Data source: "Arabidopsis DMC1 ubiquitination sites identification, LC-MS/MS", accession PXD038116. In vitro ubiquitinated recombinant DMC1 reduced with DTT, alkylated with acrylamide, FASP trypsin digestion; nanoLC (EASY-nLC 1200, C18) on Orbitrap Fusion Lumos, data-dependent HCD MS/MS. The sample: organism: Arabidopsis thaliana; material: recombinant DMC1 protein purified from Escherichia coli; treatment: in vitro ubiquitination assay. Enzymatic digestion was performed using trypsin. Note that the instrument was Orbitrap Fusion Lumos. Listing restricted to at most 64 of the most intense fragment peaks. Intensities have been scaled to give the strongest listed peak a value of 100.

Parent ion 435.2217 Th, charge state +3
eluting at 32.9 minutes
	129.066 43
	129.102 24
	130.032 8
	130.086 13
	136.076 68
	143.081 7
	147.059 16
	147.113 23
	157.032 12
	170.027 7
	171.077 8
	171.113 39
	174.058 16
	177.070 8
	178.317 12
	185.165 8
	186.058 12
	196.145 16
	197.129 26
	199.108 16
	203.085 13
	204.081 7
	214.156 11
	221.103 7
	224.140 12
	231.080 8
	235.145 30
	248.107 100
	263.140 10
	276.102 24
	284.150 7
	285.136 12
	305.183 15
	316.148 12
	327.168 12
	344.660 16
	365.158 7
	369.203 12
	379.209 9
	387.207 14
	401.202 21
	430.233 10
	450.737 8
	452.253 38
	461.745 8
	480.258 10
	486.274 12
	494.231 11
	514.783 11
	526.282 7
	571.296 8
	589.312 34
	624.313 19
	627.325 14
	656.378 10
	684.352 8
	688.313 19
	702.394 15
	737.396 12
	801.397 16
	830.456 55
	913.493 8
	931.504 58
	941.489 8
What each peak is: 248.107 (a2), 931.504 (y9), 830.456 (y8), 452.253 (y4), 589.312 (y5), 276.102 (b2), 129.102 (y1-H2O), 147.113 (y1), 305.183 (y3), 702.394 (y6), 130.086 (y1-NH3), 327.168 (internal-PTGA), 514.783 (y10^2+), 379.209 (internal-GAIH), 571.296 (y5-H2O), 913.493 (y9-H2O)
Putative peptide: TC[Propionamide]PTGAIHFGTK, probability 0.99
Mods: propionamide on C2
Chemical formula: C57H90N16O17S
Explained intensity: 39%
Cleavages seen: 8 of 11
Precursor neutral mass: 1302.643 Da